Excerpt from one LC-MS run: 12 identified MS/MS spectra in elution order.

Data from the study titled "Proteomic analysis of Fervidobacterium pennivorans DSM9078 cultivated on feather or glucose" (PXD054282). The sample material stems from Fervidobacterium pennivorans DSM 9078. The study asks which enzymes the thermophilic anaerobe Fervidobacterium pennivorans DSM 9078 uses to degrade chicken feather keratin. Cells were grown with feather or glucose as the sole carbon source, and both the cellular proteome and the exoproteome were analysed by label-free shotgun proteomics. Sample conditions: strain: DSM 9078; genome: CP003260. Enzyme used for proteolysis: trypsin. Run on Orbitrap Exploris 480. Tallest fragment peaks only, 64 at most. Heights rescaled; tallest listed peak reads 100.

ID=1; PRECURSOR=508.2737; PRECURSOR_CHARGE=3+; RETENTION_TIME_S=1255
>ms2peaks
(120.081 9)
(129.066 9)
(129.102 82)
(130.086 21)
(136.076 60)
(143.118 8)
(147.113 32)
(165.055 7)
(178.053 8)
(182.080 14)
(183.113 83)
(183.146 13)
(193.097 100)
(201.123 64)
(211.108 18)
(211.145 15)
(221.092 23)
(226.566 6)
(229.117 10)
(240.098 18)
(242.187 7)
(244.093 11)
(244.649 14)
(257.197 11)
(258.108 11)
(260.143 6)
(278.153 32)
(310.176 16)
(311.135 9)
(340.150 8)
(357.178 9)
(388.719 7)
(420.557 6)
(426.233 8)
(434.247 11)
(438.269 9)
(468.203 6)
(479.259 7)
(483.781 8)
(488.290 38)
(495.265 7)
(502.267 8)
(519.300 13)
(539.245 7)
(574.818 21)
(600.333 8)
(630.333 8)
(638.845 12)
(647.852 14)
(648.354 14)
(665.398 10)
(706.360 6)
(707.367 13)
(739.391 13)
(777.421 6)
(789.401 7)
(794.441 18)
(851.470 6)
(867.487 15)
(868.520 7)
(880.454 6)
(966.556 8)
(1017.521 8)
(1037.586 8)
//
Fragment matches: 147.113 y1 | 278.153 y2 | 488.290 y4 | 244.649 y4++ | 739.391 y6 | 867.487 y7 | 434.247 y7++ | 966.556 y8 | 483.781 y8++ | 1037.586 y9 | 519.300 y9++ | 647.852 y11++ | 229.117 b2 | 129.102 y1-H2O | 130.086 y1-NH3 | 260.143 y2-H2O | 574.818 y10-NH3++ | 638.845 y11-H2O++ | 211.108 b2-H2O | 340.150 b3-H2O | 539.245 b5-H2O | 880.454 b8-H2O | 1017.521 b9-H2O | 201.123 a2 | 502.267 parent-H2O+++ | 357.178 internal VEQ | 648.354 y11++ 13C
Call: EVEQAVKNHPIMK, probability 99%
Molecular formula: C66H111N19O20S
Monoisotopic mass: 1521.7973 Da
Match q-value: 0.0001
Order taken from the database: E1-V2, E3-Q4, N8-H9, P10-I11

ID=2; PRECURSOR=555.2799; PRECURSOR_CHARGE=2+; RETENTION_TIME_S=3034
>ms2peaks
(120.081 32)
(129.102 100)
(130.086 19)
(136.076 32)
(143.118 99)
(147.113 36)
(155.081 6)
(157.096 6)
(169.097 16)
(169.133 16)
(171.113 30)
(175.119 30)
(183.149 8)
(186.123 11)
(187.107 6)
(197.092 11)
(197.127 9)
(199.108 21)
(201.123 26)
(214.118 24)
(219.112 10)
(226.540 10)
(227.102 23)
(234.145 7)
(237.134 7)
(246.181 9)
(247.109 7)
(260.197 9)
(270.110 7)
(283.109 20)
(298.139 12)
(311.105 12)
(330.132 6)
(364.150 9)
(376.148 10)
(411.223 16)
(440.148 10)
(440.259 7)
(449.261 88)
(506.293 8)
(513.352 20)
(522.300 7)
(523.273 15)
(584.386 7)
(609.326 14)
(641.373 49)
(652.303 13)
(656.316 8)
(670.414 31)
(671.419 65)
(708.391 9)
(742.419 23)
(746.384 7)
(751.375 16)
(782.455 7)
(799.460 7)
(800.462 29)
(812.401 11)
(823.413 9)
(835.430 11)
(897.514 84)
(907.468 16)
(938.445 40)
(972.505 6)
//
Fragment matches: 147.113 y1 | 246.181 y2 | 609.326 y5 | 708.391 y6 | 823.413 y7 | 938.445 y8 | 171.113 b2 | 129.102 y1-H2O | 130.086 y1-NH3 | 143.118 a2 | 330.132 internal VDD | 364.150 internal SFE | 120.081 imm F
Call: AVDDVSFEVK at M+1, probability 85% or anything else, probability 15%
Molecular formula: C49H77N11O18
Monoisotopic mass: 1107.5448 Da
Order taken from the database: A1-V2, S6-E8

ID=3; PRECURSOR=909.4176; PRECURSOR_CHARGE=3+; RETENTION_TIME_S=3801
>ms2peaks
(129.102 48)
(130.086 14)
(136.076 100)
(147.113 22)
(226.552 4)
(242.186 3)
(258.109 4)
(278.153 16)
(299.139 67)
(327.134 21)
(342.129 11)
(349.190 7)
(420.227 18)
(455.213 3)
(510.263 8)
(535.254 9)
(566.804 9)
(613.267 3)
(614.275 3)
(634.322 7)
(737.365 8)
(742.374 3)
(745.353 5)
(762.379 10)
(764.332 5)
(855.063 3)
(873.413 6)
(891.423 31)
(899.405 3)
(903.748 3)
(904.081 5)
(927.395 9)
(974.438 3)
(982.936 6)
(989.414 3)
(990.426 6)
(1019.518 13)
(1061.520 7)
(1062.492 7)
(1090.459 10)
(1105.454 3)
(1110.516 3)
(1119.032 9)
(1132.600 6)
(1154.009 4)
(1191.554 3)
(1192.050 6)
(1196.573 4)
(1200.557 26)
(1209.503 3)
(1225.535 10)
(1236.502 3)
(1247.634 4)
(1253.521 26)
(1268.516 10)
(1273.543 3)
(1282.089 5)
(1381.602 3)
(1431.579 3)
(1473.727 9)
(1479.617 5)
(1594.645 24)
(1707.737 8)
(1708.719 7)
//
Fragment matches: 147.113 y1 | 278.153 y2 | 349.190 y3 | 420.227 y4 | 535.254 y5 | 634.322 y6 | 762.379 y7 | 891.423 y8 | 1019.518 y9 | 510.263 y9++ | 1132.600 y10 | 566.804 y10++ | 1247.634 y11 | 1473.727 y13 | 737.365 y13++ | 1061.520 y18++ | 1119.032 y19++ | 1200.557 y20++ | 1282.089 y21++ | 855.063 y21+++ | 327.134 b2 | 989.414 b7 | 1090.459 b8 | 1253.521 b9 | 1479.617 b11 | 1594.645 b12 | 1707.737 b13 | 982.936 b15++ | 1154.009 b18++ | 129.102 y1-H2O | 130.086 y1-NH3 | 745.353 y7-NH3 | 873.413 y8-H2O | 1110.516 y19-NH3++ | 1191.554 y20-H2O++ | 1192.050 y20-NH3++ | 1236.502 b9-NH3 | 299.139 a2 | 903.748 parent-NH3+++ | 242.186 internal LK | 258.109 internal EQ | 342.129 internal PED | 455.213 internal PEDL | 136.076 imm Y | 904.081 parent-NH3+++ 13C
Call: YYYDNNRTYPEDLKEQVDAAMK, probability 99%
Molecular formula: C120H176N30O41S
Monoisotopic mass: 2725.2330 Da
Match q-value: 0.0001
Order taken from the database: N5-R7, P10-E11

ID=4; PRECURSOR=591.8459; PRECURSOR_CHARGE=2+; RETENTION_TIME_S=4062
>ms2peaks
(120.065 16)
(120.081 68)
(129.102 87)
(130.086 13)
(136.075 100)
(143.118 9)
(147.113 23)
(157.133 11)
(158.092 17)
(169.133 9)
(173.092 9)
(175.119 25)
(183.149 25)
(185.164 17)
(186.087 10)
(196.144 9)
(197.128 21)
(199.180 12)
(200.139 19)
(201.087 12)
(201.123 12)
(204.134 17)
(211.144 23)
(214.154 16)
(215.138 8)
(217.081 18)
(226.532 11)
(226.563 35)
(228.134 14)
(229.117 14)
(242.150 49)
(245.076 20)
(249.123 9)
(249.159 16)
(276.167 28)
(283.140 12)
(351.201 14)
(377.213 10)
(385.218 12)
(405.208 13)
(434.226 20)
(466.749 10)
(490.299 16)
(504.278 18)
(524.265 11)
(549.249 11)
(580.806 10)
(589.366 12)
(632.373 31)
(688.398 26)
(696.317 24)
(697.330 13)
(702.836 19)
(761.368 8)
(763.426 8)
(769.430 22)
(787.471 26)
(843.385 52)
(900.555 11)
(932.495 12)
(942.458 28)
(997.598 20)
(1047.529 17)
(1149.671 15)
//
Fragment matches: 175.119 y1 | 688.398 y6 | 787.471 y7 | 900.555 y8 | 997.598 y9 | 186.087 b2 | 283.140 b3 | 490.299 y9-H2O++ | 158.092 a2
Call: NAPLVTIEGLR, probability 90%
Molecular formula: C52H91N15O16
Monoisotopic mass: 1181.6768 Da
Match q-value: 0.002
Order taken from the database: N1-A2, T6-L10

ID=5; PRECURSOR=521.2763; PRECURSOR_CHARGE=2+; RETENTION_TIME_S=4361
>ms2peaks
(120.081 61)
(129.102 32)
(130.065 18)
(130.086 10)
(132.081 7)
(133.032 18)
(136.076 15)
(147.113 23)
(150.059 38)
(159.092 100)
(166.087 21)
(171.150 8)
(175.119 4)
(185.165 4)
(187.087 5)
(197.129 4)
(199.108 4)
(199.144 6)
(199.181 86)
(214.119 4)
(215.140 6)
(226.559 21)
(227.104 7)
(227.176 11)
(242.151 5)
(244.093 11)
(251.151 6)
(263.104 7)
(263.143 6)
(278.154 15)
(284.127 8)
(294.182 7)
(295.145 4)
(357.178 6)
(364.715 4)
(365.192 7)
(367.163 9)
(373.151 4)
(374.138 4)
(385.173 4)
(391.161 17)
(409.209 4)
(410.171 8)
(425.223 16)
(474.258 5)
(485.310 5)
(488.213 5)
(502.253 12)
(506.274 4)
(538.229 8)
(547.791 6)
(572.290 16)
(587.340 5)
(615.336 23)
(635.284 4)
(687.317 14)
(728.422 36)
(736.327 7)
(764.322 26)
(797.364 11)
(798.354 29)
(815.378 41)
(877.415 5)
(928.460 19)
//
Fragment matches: 147.113 y1 | 278.154 y2 | 425.223 y3 | 572.290 y4 | 687.317 y5 | 815.378 y6 | 928.460 y7 | 227.176 b2 | 129.102 y1-H2O | 130.086 y1-NH3 | 797.364 y6-H2O | 798.354 y6-NH3 | 199.181 a2 | 357.178 internal IQD | 391.161 internal QDF | 410.171 internal DFF | 538.229 internal QDFF | 120.081 imm F
Call: IIQDFFMK, probability 99%
Molecular formula: C50H76N10O12S
Monoisotopic mass: 1040.5365 Da
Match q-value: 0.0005
Order taken from the database: none

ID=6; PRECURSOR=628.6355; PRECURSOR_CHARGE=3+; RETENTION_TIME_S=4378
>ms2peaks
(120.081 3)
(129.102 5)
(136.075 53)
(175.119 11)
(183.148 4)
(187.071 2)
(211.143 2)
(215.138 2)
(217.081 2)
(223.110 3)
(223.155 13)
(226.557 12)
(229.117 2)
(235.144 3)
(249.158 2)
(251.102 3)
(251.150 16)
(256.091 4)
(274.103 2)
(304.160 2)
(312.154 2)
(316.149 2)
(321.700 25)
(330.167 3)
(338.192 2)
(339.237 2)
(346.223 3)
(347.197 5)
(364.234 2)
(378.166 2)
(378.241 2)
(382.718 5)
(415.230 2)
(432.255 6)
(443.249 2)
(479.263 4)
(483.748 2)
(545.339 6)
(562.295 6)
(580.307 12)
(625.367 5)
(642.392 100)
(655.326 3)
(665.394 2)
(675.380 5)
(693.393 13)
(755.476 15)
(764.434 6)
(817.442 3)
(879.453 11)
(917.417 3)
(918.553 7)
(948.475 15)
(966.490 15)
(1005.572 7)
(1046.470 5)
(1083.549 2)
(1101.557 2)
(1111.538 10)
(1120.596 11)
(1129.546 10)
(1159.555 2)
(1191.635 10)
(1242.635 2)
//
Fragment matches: 175.119 y1 | 655.326 y6 | 917.417 y8 | 1046.470 y9 | 1159.555 y10 | 378.166 b3 | 235.144 a2 | 120.081 imm F | 136.075 imm Y
Call: VYDVTFIEFDGTNAHR, probability 90%
Molecular formula: C85H122N22O27
Monoisotopic mass: 1882.8850 Da
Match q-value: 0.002
Order taken from the database: V1-D3, V4-F6, F9-D10, G11-H15
Looks chimeric with: HLLDTIADSYIPLKER, 3+, precursor 628.68. Ions: 251.150 b2 | 304.160 y2 | 364.234 b3 | 432.255 y3 | 479.263 b4 | 545.339 y4 | 580.307 b5 | 642.392 y5 | 693.393 b6 | 755.476 y6 | 764.434 b7 | 879.453 b8 | 966.490 b9 | 1005.572 y8 | 1120.596 y9 | 1129.546 b10 | 1191.635 y10 | 1242.635 b11

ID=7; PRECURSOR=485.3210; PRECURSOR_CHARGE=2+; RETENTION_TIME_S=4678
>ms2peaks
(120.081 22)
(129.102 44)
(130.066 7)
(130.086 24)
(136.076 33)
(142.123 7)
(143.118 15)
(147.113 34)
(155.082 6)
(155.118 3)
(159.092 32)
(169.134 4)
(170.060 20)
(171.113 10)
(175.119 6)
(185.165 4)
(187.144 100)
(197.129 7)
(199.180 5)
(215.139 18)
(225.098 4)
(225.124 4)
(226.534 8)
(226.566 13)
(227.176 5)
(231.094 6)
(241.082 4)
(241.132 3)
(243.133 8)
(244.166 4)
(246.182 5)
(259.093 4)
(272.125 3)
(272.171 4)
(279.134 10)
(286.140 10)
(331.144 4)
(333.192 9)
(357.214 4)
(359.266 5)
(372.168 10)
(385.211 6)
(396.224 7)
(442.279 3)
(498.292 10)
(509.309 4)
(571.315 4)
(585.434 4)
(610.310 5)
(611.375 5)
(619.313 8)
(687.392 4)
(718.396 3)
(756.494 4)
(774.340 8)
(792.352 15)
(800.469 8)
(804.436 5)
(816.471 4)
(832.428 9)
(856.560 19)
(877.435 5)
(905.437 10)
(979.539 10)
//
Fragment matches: 147.113 y1 | 246.182 y2 | 359.266 y3 | 585.434 y5 | 171.113 b2 | 286.140 b3 | 385.211 b4 | 498.292 b5 | 611.375 b6 | 129.102 y1-H2O | 130.086 y1-NH3 | 143.118 a2 | 357.214 a4 | 272.125 internal GDV
Call: IGDVLLLVK, probability 99%
Molecular formula: C46H84N10O12
Monoisotopic mass: 968.6270 Da
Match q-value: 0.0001
Order taken from the database: I1-G2

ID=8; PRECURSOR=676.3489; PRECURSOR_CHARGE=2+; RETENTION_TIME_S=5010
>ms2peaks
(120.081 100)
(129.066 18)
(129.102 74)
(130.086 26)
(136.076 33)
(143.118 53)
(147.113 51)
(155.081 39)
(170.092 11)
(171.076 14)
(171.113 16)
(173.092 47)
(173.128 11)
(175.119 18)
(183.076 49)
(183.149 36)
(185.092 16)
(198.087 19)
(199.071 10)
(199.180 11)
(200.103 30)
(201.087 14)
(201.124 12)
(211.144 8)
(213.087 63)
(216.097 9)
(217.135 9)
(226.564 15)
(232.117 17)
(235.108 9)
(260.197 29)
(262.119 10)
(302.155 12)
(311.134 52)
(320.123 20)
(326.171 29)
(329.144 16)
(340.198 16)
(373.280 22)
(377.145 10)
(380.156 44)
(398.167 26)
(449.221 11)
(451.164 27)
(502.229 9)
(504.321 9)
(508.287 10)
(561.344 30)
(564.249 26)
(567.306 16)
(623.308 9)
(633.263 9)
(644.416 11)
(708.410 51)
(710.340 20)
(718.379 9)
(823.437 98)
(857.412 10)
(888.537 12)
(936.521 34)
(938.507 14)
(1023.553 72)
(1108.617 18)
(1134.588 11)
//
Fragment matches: 147.113 y1 | 260.197 y2 | 373.280 y3 | 504.321 y4 | 561.344 y5 | 708.410 y6 | 823.437 y7 | 936.521 y8 | 1023.553 y9 | 201.087 b2 | 329.144 b3 | 129.102 y1-H2O | 130.086 y1-NH3 | 1134.588 y10-NH3 | 567.306 y10-H2O++ | 183.076 b2-H2O | 311.134 b3-H2O | 398.167 b4-H2O | 173.092 a2 | 173.128 internal SI-CO | 198.087 internal QS-H2O | 200.103 internal AQ | 201.124 internal SI | 216.097 internal QS | 302.155 internal GML | 320.123 internal DFG | 449.221 internal FGML | 451.164 internal DFGM | 120.081 imm F
Call: EAQSIDFGMLIK, probability 99%
Molecular formula: C60H98N14O19S
Monoisotopic mass: 1350.6853 Da
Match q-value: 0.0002
Order taken from the database: E1-A2

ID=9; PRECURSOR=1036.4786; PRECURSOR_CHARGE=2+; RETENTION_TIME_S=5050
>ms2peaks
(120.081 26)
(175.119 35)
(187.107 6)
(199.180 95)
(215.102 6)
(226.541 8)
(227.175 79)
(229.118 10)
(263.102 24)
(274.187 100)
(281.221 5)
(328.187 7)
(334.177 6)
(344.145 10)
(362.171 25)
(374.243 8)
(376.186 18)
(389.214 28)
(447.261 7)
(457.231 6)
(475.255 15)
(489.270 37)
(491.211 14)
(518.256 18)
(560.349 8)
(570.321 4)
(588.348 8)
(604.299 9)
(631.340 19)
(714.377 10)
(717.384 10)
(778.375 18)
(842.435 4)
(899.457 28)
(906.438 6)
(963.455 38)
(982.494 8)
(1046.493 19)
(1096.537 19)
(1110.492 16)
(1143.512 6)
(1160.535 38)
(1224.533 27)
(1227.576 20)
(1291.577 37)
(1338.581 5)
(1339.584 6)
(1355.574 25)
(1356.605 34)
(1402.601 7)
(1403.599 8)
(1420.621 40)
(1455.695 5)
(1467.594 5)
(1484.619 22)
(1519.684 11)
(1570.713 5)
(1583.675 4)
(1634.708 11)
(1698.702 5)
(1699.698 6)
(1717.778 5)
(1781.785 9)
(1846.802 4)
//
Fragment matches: 175.119 y1 | 274.187 y2 | 389.214 y3 | 518.256 y4 | 631.340 y5 | 778.375 y6 | 906.438 y7 | 963.455 y8 | 1110.492 y9 | 1224.533 y10 | 1355.574 y11 | 1484.619 y12 | 1583.675 y13 | 1698.702 y14 | 227.175 b2 | 374.243 b3 | 489.270 b4 | 717.384 b6 | 714.377 y6-CH4SO | 842.435 y7-CH4SO | 899.457 y8-CH4SO | 1046.493 y9-CH4SO | 1160.535 y10-CH4SO | 1291.577 y11-CH4SO | 1420.621 y12-CH4SO | 1467.594 y12-NH3 | 1519.684 y13-CH4SO | 1634.708 y14-CH4SO | 1781.785 y15-CH4SO | 199.180 a2 | 187.107 internal DV-CO | 215.102 internal DV | 229.118 internal VE | 263.102 internal FD | 344.145 internal DVE | 362.171 internal FDV | 376.186 internal IFD | 457.231 internal LEDV | 475.255 internal IFDV | 491.211 internal FDVE | 120.081 imm F | 1699.698 y14 13C
Call: LIFDVEMNM(ox)GQM(ox)LEDVR, probability 99%
Molecular formula: C87H142N22O30S3
Monoisotopic mass: 2070.9424 Da
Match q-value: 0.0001
Order taken from the database: none

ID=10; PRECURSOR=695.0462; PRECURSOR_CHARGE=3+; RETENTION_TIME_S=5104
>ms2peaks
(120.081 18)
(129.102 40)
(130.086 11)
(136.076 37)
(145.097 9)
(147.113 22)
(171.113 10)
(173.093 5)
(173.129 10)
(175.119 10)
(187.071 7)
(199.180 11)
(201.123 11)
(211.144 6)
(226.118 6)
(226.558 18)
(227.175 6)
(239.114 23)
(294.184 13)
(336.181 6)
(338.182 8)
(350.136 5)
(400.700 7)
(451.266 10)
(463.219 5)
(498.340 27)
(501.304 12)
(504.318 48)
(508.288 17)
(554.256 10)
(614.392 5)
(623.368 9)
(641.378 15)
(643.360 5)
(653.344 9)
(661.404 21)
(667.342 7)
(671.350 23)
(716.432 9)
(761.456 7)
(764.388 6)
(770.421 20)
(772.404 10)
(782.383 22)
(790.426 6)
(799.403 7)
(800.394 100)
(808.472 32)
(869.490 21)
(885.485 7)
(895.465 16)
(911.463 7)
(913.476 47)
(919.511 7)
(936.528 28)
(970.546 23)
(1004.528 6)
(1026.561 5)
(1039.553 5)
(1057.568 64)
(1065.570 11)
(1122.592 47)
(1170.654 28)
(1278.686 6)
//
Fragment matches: 147.113 y1 | 294.184 y2 | 504.318 y4 | 641.378 y5 | 770.421 y6 | 869.490 y7 | 1057.568 y9 | 1170.654 y10 | 239.114 b2 | 338.182 b3 | 451.266 b4 | 508.288 b5 | 671.350 b6 | 336.181 b6++ | 800.394 b7 | 400.700 b7++ | 913.476 b8 | 1026.561 b9 | 129.102 y1-H2O | 130.086 y1-NH3 | 1039.553 y9-H2O | 653.344 b6-H2O | 782.383 b7-H2O | 643.360 a6 | 772.404 a7 | 885.485 a8 | 171.113 internal IG | 173.129 internal TV-CO | 199.180 internal IL-CO | 201.123 internal TV | 211.144 internal PL | 227.175 internal IL | 350.136 internal GYE | 463.219 internal IGYE | 120.081 imm F | 136.076 imm Y
Call: HTVIGYEILSTVEHPLFK, probability 99%
Molecular formula: C98H151N23O27
Monoisotopic mass: 2082.1150 Da
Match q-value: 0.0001
Order taken from the database: H1-T2, S10-T11, P15-L16

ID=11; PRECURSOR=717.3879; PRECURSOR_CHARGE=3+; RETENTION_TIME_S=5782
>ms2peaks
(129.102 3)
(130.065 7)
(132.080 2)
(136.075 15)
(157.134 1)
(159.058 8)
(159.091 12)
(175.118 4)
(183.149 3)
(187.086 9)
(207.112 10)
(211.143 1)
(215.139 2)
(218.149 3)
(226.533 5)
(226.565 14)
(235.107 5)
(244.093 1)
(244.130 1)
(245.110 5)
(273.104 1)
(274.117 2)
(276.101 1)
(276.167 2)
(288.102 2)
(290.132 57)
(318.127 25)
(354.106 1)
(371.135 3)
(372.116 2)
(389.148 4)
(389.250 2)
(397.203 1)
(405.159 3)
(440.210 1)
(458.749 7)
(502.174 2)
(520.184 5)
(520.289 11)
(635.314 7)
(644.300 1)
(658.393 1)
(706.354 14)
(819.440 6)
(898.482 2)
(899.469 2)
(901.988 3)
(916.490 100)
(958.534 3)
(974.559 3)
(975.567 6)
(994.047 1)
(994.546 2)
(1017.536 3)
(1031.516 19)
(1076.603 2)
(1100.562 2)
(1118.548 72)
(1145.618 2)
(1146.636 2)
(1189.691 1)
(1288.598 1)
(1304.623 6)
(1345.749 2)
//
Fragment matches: 218.149 y2 | 658.393 y6 | 1017.536 y9 | 1345.749 y12 | 901.988 y16++ | 958.534 y17++ | 994.047 y18++ | 235.107 b2 | 129.102 y1-H2O | 207.112 a2 | 136.075 imm Y | 994.546 y18++ 13C
Call: YALDQTISIKDMIQQAIAK, probability 90%
Molecular formula: C95H160N24O30S
Monoisotopic mass: 2149.1453 Da
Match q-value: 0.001
Order taken from the database: D4-I7, S8-K10, D11-I13, Q14-I17, A18-K19
Looks chimeric with: MWSDPIADMLTR, 2+, precursor 718.34. Ions: 175.118 y1 | 276.167 y2 | 318.127 b2 | 389.250 y3 | 405.159 b3 | 520.184 b4 | 520.289 y4 | 635.314 y5 | 706.354 y6 | 819.440 y7 | 916.490 y8 | 1031.516 y9 | 1118.548 y10 | 1304.623 y11

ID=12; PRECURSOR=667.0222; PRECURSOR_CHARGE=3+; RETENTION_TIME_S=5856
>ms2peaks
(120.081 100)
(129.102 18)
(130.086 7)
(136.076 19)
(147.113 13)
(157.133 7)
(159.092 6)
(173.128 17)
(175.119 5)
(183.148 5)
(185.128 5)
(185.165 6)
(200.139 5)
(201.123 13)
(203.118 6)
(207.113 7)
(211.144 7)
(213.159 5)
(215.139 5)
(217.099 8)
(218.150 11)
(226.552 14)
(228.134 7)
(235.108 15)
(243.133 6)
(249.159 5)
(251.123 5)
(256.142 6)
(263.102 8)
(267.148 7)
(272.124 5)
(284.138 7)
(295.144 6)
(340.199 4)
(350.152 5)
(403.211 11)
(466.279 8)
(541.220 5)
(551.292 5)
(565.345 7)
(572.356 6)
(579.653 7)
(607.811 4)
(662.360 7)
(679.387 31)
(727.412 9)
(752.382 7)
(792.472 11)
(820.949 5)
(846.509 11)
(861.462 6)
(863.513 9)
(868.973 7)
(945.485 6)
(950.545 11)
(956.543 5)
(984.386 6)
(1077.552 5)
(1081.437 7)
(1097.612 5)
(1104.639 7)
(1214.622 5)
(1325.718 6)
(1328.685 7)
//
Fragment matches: 147.113 y1 | 466.279 y3 | 565.345 y4 | 679.387 y5 | 340.199 y5++ | 792.472 y6 | 863.513 y7 | 950.545 y8 | 1097.612 y9 | 1325.718 y11 | 727.412 y12++ | 868.973 y14++ | 579.653 y14+++ | 263.102 b2 | 129.102 y1-H2O | 130.086 y1-NH3 | 662.360 y5-NH3 | 235.108 a2 | 157.133 internal AI-CO | 185.128 internal AI | 200.139 internal IN-CO | 228.134 internal IN | 284.138 internal PW | 120.081 imm F | 136.076 imm Y | 159.092 imm W
Call: FDPWKDLFSAINVYRK, probability 99%
Molecular formula: C96H139N23O24
Monoisotopic mass: 1998.0363 Da
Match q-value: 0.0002
Order taken from the database: F1-D2, P3-W4, D6-L7, Y14-R15